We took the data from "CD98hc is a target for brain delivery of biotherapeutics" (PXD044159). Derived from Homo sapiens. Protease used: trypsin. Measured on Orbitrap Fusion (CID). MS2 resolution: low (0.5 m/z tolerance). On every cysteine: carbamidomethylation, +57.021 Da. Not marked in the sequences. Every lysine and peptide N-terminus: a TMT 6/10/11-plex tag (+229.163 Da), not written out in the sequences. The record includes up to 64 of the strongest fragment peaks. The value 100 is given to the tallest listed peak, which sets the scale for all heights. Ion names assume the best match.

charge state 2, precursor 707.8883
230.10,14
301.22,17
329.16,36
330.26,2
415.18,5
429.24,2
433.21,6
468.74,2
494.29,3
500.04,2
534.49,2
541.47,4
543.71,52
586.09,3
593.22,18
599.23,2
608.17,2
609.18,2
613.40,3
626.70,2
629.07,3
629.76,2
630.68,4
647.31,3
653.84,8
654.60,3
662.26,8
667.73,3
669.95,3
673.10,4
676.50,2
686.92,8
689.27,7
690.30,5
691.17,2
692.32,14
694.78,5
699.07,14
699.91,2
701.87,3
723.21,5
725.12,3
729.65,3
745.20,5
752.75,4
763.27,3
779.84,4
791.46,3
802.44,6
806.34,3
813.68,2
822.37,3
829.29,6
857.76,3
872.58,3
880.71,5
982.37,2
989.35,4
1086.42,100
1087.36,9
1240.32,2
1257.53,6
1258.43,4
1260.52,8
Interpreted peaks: a1 at 301.22 | b1 at 329.16 | y2 at 433.21 | y7(2+) at 543.71 | y3 at 593.22 | y4 at 692.32 | precursor-H2O(2+) at 699.07 | b4 at 723.21 | b5 at 822.37 | y5 at 829.29 | b6 at 982.37 | y6 at 989.35 | y7 at 1086.42 | y7 iso1 at 1087.36
Top candidate: VPCHVCGK - 99%
Modifications: only the fixed ones
Theoretical neutral mass: 1413.7627 Da
Precursor mass error: -0.4 ppm
Share of listed intensity explained: 60%
Cleavages seen: 6 of 7
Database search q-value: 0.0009
From protein: Myc-associated zinc finger protein (MAZ, P56270)
Position in protein: 392-399
Organism: Homo sapiens